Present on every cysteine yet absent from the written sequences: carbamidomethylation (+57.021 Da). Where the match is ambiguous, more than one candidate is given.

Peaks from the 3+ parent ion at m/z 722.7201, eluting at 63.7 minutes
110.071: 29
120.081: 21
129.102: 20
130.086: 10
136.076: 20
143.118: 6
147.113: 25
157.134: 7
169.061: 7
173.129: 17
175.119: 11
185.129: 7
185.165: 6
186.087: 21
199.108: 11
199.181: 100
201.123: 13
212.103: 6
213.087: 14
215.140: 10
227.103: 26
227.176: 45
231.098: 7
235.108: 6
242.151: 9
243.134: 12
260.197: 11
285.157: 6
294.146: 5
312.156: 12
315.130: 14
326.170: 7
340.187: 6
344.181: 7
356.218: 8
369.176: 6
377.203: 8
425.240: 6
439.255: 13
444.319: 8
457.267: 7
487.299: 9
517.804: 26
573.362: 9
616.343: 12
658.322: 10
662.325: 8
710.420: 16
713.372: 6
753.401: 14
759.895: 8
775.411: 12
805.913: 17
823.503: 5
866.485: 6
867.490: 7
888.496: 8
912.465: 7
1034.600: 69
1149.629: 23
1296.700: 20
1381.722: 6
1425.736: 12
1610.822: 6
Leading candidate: IIETVGQEFDPNLHEALLK, confident
PTMs: none | Elemental formula: C98H156N24O31 | Calculated monoisotopic mass: 2165.1368 Da | Precursor mass error: +0.8 ppm | Explained intensity: 73% | Cleavages seen: 14 of 18 | Measured neutral mass: 2165.138 Da | Order taken from the database: G6-Q7, P11-N12, A16-L17
Peaks accounted for: a2 (199.181), y9 (1034.600), b2 (227.176), Imm-H (110.071), y9²⁺ (517.804), y1 (147.113), y10 (1149.629), Imm-F (120.081), int. GQ (186.087), y11 (1296.700), y1-H2O (129.102), int. TV-CO (173.129), y14²⁺ (805.913), y6 (710.420), int. DP (213.087), int. GQE (315.130), int. TV (201.123), b4-H2O (439.255), y12 (1425.736), int. IE (243.134), y2 (260.197), y1-NH3 (130.086), int. IE-CO (215.140), y5 (573.362), int. PNLHEA (662.325), b3 (356.218), y4 (444.319), int. ET (231.098), int. AL-CO (157.134), b4 (457.267), int. AL (185.129), int. IET-H2O (326.170), int. IET (344.181), y14 (1610.822), int. PN (212.103), y12²⁺ (713.372), int. VGQ (285.157), y7 (823.503)

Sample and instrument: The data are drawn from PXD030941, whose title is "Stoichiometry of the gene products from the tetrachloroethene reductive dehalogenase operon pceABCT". Source organism: Dehalobacter restrictus. Cell-free extracts and soluble and membrane fractions from cultures grown on H2 with tetrachloroethene were analysed by discovery shotgun proteomics. These runs guided peptide selection for a targeted, heavy-peptide quantification. Proteins were cut into peptides with trypsin. Mass spectrometer Orbitrap Exploris 480, fragmentation HCD.